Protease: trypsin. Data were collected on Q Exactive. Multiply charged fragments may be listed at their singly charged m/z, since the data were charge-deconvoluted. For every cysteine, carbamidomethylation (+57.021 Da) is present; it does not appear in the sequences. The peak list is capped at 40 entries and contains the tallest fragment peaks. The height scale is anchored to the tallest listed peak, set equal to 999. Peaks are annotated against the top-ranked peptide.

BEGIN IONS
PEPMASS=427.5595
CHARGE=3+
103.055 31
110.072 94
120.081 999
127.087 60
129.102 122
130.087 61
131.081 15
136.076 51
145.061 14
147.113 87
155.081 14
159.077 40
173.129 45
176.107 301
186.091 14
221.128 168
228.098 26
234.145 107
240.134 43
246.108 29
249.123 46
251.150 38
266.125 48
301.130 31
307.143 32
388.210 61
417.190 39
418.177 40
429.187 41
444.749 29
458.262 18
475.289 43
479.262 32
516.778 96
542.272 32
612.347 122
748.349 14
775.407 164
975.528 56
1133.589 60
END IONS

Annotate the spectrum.
y1 (147.113), y2 (234.145), y4 (475.289), y5 (612.347), y6 (775.407), y6^2 (388.210), y7^2 (444.749), y8 (975.528), y9^2 (516.778), y10 (1133.589), b2 (249.123), y1-18 (129.102), y1-17 (130.087), y4-17 (458.262), y8-18^2 (479.262), a2 (221.128), int. TG-28 (131.081), int. GS (145.061), int. TG (159.077), int. TGS-18 (228.098), int. TGS (246.108), int. HQ (266.125), int. YH (301.130), int. YHQ (429.187), int. IYHQ (542.272), imm(H) (110.072), imm(F) (120.081), imm(Y) (136.076)

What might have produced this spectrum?
FTGSIYHQISK
Reliability: 0.99

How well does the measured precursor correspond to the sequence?
theoretical_mz=427.5593; error=+0.5 ppm.

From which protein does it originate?
Voltage-dependent anion-selective channel protein 2 (NEMVEDRAFT_v1g194326, A7SWS9), residues 191 to 201.

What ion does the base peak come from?
The peak at m/z 120.081 is assigned to imm(F), which represents the immonium ion of phenylalanine.

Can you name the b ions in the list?
b2.